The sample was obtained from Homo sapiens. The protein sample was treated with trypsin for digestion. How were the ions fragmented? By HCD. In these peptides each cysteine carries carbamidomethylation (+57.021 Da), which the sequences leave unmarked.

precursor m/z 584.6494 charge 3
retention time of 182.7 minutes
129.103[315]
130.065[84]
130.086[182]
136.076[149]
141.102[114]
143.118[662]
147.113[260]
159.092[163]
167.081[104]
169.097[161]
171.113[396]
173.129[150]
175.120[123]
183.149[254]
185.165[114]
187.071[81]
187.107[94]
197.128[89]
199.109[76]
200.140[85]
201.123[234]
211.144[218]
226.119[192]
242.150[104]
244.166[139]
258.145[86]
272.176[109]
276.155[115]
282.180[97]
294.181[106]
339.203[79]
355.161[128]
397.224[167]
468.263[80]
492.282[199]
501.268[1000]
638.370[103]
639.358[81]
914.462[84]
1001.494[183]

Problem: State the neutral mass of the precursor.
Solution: Take the m/z, subtract 1.00728, multiply what remains by 3, and you get 1750.926 Da.

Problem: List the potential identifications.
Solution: GIAPIWISGENIPQEK [very strong]

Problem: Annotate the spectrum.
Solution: 129.103 is y1-H2O, 130.086 is y1-NH3, 141.102 is int(AP-CO), 143.118 is a2, 147.113 is y1, 159.092 is imm(W), 169.097 is int(AP), 171.113 is b2, 173.129 is int(IS-CO), 183.149 is int(PI-CO), 187.071 is int(GE), 201.123 is int(IS), 211.144 is int(PI), 226.119 is int(PQ), 242.150 is b3, 258.145 is y2-H2O, 276.155 is y2, 282.180 is int(IAP), 339.203 is b4, 355.161 is int(PQE), 397.224 is int(PIW), 468.263 is int(APIW), 501.268 is y4, 638.370 is b6, 914.462 is y8, 1001.494 is y9

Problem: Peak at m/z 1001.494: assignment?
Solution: m/z 1001.494 = y9; the last 9 residues (SGENIPQEK), charge 1+.